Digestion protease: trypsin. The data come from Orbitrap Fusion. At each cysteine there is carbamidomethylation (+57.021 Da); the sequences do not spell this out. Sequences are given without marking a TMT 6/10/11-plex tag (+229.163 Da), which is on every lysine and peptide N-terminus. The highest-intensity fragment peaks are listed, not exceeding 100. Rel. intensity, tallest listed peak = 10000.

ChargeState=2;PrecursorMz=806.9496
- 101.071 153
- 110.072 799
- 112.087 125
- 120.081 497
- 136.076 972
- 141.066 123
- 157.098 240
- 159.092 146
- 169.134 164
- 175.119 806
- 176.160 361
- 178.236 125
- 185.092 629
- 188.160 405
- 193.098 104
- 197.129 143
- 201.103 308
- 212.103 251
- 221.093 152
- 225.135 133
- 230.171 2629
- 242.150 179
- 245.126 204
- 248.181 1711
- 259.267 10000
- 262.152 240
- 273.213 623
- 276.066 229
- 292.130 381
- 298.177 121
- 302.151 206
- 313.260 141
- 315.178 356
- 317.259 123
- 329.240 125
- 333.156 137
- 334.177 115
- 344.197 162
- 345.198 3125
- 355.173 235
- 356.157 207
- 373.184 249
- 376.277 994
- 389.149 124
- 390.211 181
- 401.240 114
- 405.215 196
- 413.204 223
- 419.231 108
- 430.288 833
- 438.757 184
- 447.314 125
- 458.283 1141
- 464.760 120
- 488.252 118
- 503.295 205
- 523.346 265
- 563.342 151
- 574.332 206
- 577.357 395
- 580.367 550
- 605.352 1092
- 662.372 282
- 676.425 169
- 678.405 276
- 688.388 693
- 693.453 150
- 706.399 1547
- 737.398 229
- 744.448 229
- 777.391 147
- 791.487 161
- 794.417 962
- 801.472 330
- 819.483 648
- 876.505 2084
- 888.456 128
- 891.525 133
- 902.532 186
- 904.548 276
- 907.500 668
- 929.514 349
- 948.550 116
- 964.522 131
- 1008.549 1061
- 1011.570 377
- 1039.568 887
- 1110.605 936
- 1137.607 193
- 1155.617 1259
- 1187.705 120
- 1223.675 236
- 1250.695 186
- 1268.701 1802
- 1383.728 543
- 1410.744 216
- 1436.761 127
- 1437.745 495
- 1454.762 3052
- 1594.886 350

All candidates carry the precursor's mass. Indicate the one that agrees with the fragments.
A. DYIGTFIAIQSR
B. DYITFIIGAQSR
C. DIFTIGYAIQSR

Candidate C.

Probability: 0.99
Fragment assignments: b1 (345.198) | whole tag (230.171) | b6 (876.505) | y11 (1268.701) | b4 (706.399) | y10 (1155.617) | b2 (458.283) | b3 (605.352) | y9 (1008.549) | immonium Y (136.076) | y7 (794.417) | b8 (1110.605) | b7 (1039.568) | a2 (430.288) | y1 (175.119) | b4-H2O (688.388) | y8 (907.500) | b5 (819.483) | immonium F (120.081) | a3 (577.357) | internal GYA (292.130) | a7 (1011.570) | b5-H2O (801.472) | a4 (678.405) | y3-NH3 (373.184) | y2 (262.152) | y6 (737.398) | y5 (574.332) | y4 (503.295) | y2-NH3 (245.126) | internal IGYA (405.215) | y10-H2O (1137.607) | y11-H2O (1250.695) | y3 (390.211) | internal IQ (242.150) | a5 (791.487) | immonium Q (101.071) | internal GY (221.093) | y7-NH3 (777.391) | immonium R-NH3 (112.087) | internal IGY (334.177) | internal FTIG (419.231) | internal GY-CO (193.098)